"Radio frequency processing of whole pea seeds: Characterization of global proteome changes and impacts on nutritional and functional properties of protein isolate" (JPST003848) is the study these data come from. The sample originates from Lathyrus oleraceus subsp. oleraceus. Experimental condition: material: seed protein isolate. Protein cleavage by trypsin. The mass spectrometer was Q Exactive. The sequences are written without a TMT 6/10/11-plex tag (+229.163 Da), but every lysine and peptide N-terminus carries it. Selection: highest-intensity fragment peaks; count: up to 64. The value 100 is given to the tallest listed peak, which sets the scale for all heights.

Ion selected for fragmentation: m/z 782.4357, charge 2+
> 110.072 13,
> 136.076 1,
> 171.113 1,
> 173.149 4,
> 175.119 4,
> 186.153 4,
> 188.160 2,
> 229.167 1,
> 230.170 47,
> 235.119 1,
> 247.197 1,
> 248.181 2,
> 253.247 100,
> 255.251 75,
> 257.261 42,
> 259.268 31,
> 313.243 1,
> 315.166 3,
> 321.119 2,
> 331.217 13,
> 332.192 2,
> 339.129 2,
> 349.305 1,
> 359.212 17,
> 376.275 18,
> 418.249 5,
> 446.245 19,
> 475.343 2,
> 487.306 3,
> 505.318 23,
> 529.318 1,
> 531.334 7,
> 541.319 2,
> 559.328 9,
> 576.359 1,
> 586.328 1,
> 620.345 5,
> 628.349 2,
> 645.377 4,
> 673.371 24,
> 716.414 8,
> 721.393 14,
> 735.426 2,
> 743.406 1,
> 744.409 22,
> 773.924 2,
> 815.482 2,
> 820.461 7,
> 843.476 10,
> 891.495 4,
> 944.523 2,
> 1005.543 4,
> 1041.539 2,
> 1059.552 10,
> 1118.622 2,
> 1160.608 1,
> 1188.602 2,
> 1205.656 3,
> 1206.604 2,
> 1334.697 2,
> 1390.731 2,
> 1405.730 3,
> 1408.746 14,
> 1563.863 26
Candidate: ESLNAVTDEK [confident, 99%]
Modifications: only the fixed ones
Calculated mass: 1562.8557 Da
Intensity explained: 49%
Backbone bonds with an ion: 9 of 9
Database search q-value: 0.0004
From protein: Uncharacterized protein (KIW84_074098, A0A9D4VSV0)
Residues: 700-709
Species: Pisum sativum
Residues the ladder does not order: none
Ions assigned: 230.17 (tag ion), 315.17 (internal SLN), 331.22 (a1), 359.21 (b1), 376.28 (y1), 418.25 (a2), 446.25 (b2), 487.31 (y2-H2O), 505.32 (y2), 531.33 (a3), 541.32 (b3-H2O), 559.33 (b3), 620.35 (y3), 645.38 (a4), 673.37 (b4), 716.41 (a5), 721.39 (y4), 744.41 (b5), 773.92 (parent-NH3++), 815.48 (a6), 820.46 (y5), 843.48 (b6), 891.50 (y6), 944.52 (b7), 1005.54 (y7), 1041.54 (b8-H2O), 1059.55 (b8), 1118.62 (y8), 1188.60 (b9), 1205.66 (y9), 1563.86 (parent)